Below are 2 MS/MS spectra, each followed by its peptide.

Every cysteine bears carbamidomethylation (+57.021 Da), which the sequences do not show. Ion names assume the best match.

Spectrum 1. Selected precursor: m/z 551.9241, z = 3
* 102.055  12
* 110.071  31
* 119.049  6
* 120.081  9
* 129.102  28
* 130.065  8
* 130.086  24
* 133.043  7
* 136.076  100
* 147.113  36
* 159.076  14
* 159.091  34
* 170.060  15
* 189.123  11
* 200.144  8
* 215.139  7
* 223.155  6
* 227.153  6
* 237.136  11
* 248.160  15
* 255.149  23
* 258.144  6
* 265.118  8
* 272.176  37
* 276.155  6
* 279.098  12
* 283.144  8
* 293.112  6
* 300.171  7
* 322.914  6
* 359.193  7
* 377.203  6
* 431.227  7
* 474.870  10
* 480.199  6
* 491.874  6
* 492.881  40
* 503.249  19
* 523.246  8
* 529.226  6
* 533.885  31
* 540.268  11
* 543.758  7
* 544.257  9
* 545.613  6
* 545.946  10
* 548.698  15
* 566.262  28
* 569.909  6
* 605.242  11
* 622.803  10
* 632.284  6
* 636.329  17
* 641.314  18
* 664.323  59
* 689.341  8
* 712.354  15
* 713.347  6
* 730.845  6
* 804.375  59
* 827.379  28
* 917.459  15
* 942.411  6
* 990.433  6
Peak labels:
y1 147.113
y2 248.160
y3 377.203
y4 540.268
y5 641.314
y6 712.354
y8 990.433
b3 480.199
b5 664.323
b6 827.379
b7 942.411
y1-18 129.102
y1-17 130.086
y3-18 359.193
y4-17 523.246
y9-17^2+ 543.758
a1 133.043
a5 636.329
imm. E 102.055
imm. Y 136.076
y9-17^2+ M+1 544.257
Best candidate: CRYALYDATYETK
Confidence: 99%
Precursor mass error: +0.0 ppm
Observed mass: 1652.750 Da

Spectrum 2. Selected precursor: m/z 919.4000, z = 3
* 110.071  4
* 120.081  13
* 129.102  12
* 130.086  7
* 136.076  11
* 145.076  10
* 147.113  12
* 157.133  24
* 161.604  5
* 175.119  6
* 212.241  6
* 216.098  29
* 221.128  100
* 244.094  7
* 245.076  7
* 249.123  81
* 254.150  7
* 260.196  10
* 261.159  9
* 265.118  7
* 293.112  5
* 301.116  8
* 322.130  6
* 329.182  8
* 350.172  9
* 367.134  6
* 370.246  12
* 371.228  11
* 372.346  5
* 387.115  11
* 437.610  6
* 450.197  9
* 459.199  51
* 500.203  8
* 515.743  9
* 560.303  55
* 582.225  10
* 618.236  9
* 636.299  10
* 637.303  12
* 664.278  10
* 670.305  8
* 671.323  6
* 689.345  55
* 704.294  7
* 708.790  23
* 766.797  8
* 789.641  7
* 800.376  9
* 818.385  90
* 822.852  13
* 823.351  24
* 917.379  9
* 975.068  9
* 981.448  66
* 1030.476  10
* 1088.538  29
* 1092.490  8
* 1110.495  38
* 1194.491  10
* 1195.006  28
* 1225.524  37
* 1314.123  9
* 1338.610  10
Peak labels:
y1 147.113
y2 260.196
y5 560.303
y6 689.345
y7 818.385
y8 981.448
y9 1110.495
y10 1225.524
y11 1338.610
b2 249.123
y1-18 129.102
y1-17 130.086
y3-18 370.246
y3-17 371.228
y7-18 800.376
y9-18 1092.490
a2 221.128
int DQ-28 216.098
int DQ 244.094
int DE 245.076
int EY-28 265.118
int EY 293.112
int GDQ 301.116
int HND 367.134
imm. H 110.071
imm. F 120.081
imm. Y 136.076
Best candidate: FTWHNDLCAICLDEYEEGDQLK
Confidence: 90%
Precursor mass error: -4.1 ppm
Protein: E3 ubiquitin-protein ligase ZNRF4 (ZNRF4, Q8WWF5)
Observed mass: 2755.178 Da

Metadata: Sample organism: Homo sapiens. The method of fragmentation was HCD.